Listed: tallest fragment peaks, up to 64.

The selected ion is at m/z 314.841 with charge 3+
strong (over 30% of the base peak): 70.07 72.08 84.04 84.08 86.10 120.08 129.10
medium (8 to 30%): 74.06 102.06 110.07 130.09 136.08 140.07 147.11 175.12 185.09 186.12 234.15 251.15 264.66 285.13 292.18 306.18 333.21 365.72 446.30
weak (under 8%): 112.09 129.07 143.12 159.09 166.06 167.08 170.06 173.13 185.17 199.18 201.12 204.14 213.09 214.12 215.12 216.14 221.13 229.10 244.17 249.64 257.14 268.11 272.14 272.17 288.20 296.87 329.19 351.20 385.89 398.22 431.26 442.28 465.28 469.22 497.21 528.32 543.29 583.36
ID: (pyro)-ETFHLVSK 0.65
Annotated peaks:
- y1, 147.11
- y1 2+, 74.06
- y2, 234.15
- y3, 333.21
- y4, 446.30
- y5, 583.36
- y5 2+, 292.18
- y6 2+, 365.72
- b2, 213.09
- b4, 497.21
- y1-H2O, 129.10
- y1-NH3, 130.09
- y2-H2O, 216.14
- a1, 84.04
- a2, 185.09
- a4, 469.22
- int(HL), 251.15
- int(FH-CO), 257.14
- int(FH), 285.13
- int(FHL), 398.22
- V immonium, 72.08
- K-NH3 immonium, 84.08
- L/I immonium, 86.10
- E immonium, 102.06
- H immonium, 110.07
- F immonium, 120.08

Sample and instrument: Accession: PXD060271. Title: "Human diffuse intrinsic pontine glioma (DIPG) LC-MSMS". The sample was sourced from Homo sapiens. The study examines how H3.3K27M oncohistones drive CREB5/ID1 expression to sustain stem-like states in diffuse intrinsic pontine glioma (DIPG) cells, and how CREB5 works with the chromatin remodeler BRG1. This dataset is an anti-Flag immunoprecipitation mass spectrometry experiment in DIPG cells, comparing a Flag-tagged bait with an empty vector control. Recorded for this sample: material: cells; extract: anti-Flag immunoprecipitation. Digestion: trypsin. Fragmentation: HCD; instrument: Q Exactive HF.